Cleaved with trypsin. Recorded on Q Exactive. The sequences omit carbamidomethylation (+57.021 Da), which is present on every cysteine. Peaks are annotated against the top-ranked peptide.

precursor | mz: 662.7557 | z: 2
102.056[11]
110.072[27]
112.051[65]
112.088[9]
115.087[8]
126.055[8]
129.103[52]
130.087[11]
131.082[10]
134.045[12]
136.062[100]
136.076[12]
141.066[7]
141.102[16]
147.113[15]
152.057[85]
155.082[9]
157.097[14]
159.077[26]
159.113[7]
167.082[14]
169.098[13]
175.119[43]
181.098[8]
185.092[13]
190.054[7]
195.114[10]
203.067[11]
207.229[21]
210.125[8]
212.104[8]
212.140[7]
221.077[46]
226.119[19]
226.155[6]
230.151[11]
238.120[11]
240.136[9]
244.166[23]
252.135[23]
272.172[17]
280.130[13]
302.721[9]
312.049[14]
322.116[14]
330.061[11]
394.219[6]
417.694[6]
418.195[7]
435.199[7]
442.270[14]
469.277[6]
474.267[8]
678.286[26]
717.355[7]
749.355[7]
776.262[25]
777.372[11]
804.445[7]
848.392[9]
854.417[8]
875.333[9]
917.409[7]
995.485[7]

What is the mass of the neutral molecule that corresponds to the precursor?
Evaluating 2 × (m/z − 1.00728) gives 1323.497 Da.

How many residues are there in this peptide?
Number of residues: 13.

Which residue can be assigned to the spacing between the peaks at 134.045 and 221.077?
They sit 87.032 apart, and that matches serine (S) (residue mass 87.032).

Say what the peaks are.
y1	134.045
y2	221.077
b7	776.262
b8	875.333
y2-H2O	203.067
b3-H3PO4	322.116
b4-H3PO4	435.199
b9-H3PO4	848.392
E immonium	102.056
H immonium	110.072

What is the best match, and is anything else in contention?
1. S(ph)HDLGGEVASASD [confident]

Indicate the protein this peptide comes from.
Amino acid permease (NCU05776, V5IKP7), residues 24 to 36.

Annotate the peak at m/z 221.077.
m/z 221.077 corresponds to y2, i.e. the last 2 residues (SD), charge 1+.